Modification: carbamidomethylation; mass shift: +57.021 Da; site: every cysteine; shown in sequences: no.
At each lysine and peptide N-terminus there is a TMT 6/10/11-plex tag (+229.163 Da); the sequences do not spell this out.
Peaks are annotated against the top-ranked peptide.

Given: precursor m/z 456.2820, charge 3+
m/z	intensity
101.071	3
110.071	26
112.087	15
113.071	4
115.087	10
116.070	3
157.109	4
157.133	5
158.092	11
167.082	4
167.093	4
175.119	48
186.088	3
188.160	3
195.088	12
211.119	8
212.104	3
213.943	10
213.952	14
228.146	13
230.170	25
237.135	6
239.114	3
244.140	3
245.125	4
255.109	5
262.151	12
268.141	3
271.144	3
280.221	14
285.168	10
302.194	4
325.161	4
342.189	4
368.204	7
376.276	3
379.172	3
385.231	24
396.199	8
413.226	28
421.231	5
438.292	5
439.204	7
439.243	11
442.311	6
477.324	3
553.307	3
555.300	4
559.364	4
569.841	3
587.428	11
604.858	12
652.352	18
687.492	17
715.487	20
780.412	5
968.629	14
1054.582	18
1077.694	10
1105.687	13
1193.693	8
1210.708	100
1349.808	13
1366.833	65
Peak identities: parent (1366.833), y1 (175.119), imm. H (110.071), cleaved tag (230.170), b2 (715.487), y6 (652.352), a2 (687.492), imm. R-17 (112.087), b5 (968.629), b6 (1105.687), y2 (262.151), b1 (587.428), y1-17 (158.092), a6 (1077.694), y4-17 (439.204), y7 (780.412), y2-17 (245.125), y1-18 (157.109), y5 (555.300), imm. Q (101.071), y2-18 (244.140)
What it could be:
- KQPVGHSR (prob. 0.99)
Modified residues: only the fixed ones
Formula: C54[13C]8H105N17[15N]2O15
Intensity explained: 44%
Protein: ATP synthase mitochondrial F1 complex assembly factor 1 (ATPAF1, Q5TC12)
Location: 107-114
Organism: Homo sapiens
Neutral mass: 1365.824 Da

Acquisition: Sample species: Homo sapiens. Proteolysis: trypsin. Instrument used: Q Exactive HF-X. The software merged each recognised isotope cluster into one peak at charge 1.